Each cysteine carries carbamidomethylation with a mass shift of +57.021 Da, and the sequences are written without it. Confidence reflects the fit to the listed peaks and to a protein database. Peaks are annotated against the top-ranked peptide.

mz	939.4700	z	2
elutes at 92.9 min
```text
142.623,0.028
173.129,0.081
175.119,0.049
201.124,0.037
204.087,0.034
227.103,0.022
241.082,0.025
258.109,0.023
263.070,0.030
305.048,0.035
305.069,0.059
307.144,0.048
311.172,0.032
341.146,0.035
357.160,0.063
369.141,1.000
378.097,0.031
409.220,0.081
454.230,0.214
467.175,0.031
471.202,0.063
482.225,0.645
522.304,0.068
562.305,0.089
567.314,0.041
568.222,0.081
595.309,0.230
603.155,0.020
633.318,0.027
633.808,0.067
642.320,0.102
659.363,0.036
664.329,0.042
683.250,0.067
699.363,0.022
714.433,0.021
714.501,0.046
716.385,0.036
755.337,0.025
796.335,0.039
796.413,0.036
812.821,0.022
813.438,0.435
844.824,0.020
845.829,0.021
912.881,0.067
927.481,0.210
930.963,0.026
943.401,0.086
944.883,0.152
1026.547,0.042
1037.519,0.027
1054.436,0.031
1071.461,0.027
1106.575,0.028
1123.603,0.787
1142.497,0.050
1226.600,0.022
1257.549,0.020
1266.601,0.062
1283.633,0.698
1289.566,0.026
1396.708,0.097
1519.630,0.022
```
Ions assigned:
175.119  y1
409.220  y3
522.304  y4
659.363  y5
716.385  y6
813.438  y7
927.481  y8
1026.547  y9
1123.603  y10
562.305  y10++
1283.633  y11
642.320  y11++
1396.708  y12
241.082  b2
369.141  b3
482.225  b4
595.309  b5
755.337  b6
699.363  y6-NH3
796.413  y7-NH3
1106.575  y10-NH3
1266.601  y11-NH3
633.318  y11-H2O++
633.808  y11-NH3++
341.146  a3
454.230  a4
567.314  a5
930.963  p-NH3++
173.129  int LS-CO
201.124  int LS
258.109  int EQ
311.172  int PVN
357.160  int CPV
471.202  int CPVN
Best candidate: [-17.0265]-QEQLICPVNPGHLSFR - firm
Mods: cyclisation to pyroglutamate on the N-terminus
Elemental formula: C83H128N24O24S
Mass error: +0.0 ppm
Share of listed intensity explained: 82%
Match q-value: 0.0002
From protein: Carboxypeptidase N subunit 2 (Cpn2, Q9DBB9)
Location: 440-455

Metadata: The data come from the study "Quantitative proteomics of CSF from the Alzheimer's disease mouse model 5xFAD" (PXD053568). This sample is of Mus musculus origin. enzyme=trypsin. Precursors were fragmented using HCD; instrument: Q Exactive HF.